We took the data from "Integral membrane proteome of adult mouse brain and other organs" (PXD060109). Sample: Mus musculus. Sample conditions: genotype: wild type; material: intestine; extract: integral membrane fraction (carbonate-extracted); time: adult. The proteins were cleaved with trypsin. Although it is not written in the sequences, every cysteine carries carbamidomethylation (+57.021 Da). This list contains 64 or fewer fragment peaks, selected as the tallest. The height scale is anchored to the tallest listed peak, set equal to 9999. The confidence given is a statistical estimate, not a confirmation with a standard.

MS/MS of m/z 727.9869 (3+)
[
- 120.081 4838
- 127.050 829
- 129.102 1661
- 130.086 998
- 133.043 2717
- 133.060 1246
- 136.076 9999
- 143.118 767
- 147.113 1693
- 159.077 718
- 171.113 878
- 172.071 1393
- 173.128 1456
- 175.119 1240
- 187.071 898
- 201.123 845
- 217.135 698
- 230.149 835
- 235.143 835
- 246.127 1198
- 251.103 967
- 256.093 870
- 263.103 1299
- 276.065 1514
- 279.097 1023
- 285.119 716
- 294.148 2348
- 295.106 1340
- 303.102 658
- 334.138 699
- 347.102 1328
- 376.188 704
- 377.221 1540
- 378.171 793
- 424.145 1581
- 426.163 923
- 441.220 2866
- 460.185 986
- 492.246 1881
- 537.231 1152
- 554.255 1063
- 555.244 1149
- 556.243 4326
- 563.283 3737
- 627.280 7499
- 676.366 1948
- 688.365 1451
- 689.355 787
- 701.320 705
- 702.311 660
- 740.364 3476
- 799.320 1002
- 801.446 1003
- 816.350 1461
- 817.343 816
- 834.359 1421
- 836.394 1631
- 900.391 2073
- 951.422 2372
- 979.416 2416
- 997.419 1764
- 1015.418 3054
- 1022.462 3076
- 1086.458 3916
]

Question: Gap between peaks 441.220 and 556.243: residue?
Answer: A difference of 115.023 is observed; it matches aspartate (D), residue mass 115.027.

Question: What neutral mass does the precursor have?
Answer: In daltons, 2180.939, from (m/z − 1.00728) × 3.

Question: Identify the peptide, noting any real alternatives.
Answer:
1. GNGTELFDYVADCLADFM[Oxidation]K [secure]

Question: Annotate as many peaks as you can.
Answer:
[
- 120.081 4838 [imm. F]
- 127.050 829 [?]
- 129.102 1661 [y1-H2O]
- 130.086 998 [y1-NH3]
- 133.043 2717 [imm. C(cam)]
- 133.060 1246 [?]
- 136.076 9999 [imm. Y]
- 143.118 767 [internal VA-CO]
- 147.113 1693 [y1]
- 159.077 718 [internal GT]
- 171.113 878 [internal VA]
- 172.071 1393 [b2]
- 173.128 1456 [?]
- 175.119 1240 [?]
- 187.071 898 [internal AD]
- 201.123 845 [?]
- 217.135 698 [?]
- 230.149 835 [y2-CH4SO]
- 235.143 835 [?]
- 246.127 1198 [?]
- 251.103 967 [internal DY-CO]
- 256.093 870 [?]
- 263.103 1299 [internal FD]
- 276.065 1514 [internal DC]
- 279.097 1023 [internal DY]
- 285.119 716 [?]
- 294.148 2348 [y2]
- 295.106 1340 [?]
- 303.102 658 [?]
- 334.138 699 [internal ADF]
- 347.102 1328 [internal ADC]
- 376.188 704 [internal LFD]
- 377.221 1540 [y3-CH4SO]
- 378.171 793 [?]
- 424.145 1581 [?]
- 426.163 923 [internal FDY]
- 441.220 2866 [y3]
- 460.185 986 [internal ADCL]
- 492.246 1881 [y4-CH4SO]
- 537.231 1152 [?]
- 554.255 1063 [b6-H2O]
- 555.244 1149 [b6-NH3]
- 556.243 4326 [y4]
- 563.283 3737 [y5-CH4SO]
- 627.280 7499 [y5]
- 676.366 1948 [y6-CH4SO]
- 688.365 1451 [?]
- 689.355 787 [?]
- 701.320 705 [b7-H2O]
- 702.311 660 [b7-NH3]
- 740.364 3476 [y6]
- 799.320 1002 [?]
- 801.446 1003 [?]
- 816.350 1461 [b8-H2O]
- 817.343 816 [b8-NH3]
- 834.359 1421 [b8]
- 836.394 1631 [y7-CH4SO]
- 900.391 2073 [y7]
- 951.422 2372 [y8-CH4SO]
- 979.416 2416 [b9-H2O]
- 997.419 1764 [b9]
- 1015.418 3054 [y8]
- 1022.462 3076 [y9-CH4SO]
- 1086.458 3916 [y9]
]

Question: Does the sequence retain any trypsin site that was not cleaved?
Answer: There are none.